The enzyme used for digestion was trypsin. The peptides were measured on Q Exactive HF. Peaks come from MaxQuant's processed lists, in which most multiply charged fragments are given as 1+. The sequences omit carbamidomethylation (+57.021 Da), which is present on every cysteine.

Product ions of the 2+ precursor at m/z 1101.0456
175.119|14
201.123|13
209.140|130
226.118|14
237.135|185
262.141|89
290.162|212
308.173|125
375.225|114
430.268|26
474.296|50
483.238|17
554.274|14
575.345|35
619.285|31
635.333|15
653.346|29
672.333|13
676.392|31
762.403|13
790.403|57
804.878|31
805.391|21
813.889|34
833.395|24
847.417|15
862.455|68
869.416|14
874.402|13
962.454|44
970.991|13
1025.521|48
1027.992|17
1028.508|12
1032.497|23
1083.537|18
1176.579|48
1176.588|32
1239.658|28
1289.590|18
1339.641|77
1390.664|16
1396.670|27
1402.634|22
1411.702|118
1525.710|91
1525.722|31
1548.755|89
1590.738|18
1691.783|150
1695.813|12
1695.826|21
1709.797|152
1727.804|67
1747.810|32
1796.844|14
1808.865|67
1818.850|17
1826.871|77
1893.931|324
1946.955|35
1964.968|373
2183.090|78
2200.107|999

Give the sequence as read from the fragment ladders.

The precursor's neutral mass is 2200.077 Da, given m/z 1101.0456 and charge 2+.

y ladder as read from the C-terminus, with water plus a proton (19.018) as the base:
y2 262.141: +243.123 = a gap consistent with D + K, or R + S
y3 375.225: +113.084 = L/I
y4 474.296: +99.071 = V
y5 575.345: +101.049 = T
y6 676.392: +101.047 = T
y 862.455: +186.063 = a gap consistent with W, or A + D, or E + G
y 1025.521: +163.066 = Y
y 1239.658: +214.137 = a gap consistent with L/I + T
y 1411.702: +172.044 = a gap consistent with D + G
y 1548.755: +137.053 = H
y 1695.826: +147.071 = F
y 1893.931: +198.105 = a gap consistent with P + T
y 1964.968: +71.037 = A
From: last y ion; to: whole peptide (MH+); difference: 236.12 = a gap consistent with H + V

b series, read from the N-terminus, starting from a proton (1.007):
b2 237.135: +236.128 = a gap consistent with H + V
b3 308.173: +71.038 = A
b 653.346: +345.173 = a gap, left open
b 790.403: +137.057 = H
b 847.417: +57.014 = G
b 962.454: +115.037 = D
b 1176.579: +214.125 = a gap consistent with L/I + T
b 1339.641: +163.062 = Y
b 1396.670: +57.029 = G
b 1525.710: +129.040 = E
b 1727.804: +202.094 = a gap consistent with A + M, or T + T
b 1826.871: +99.067 = V
Gap between the last b ion and the whole peptide (MH+, less water): 356.20 = a gap, left open

What the steps support is [236.128]A[198.105]FHGD[214.125]YGETTVL[243.123]; they leave the rest open. L is written for L/I.

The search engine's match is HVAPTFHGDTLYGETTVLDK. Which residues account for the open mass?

236.128 Da is HV, whose residues add up to 236.127.
198.105 Da is PT, whose residues add up to 198.100.
214.125 Da is TL, whose residues add up to 214.132.
243.123 Da is DK, whose residues add up to 243.122.
Calculated mass 2200.080 Da; observed 2200.077 Da.

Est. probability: 99%
Ions assigned:
  1964.968 y18
  1893.931 y17
  290.162 b3-18
  237.135 b2
  1709.797 b16-18
  209.140 a2
  308.173 b3
  1411.702 y13
  375.225 y3
  1525.710 b14
  262.141 y2
  1548.755 y14
  1339.641 b12
  1826.871 b17
  862.455 y8
  1808.865 b17-18
  1727.804 b16
  790.403 b7
  474.296 y4
  1176.579 b11
  1025.521 y9
  962.454 b9
  575.345 y5
  1946.955 y18-18
  813.889 b15^2+
  804.878 b15-18^2+
  676.392 y6
  653.346 b6
  1239.658 y11
  1396.670 b13
  1695.826 y15
  1027.992 b19^2+
  483.238 internal PTFH
  635.333 b6-18
  847.417 b8
  762.403 a7
  201.123 internal TV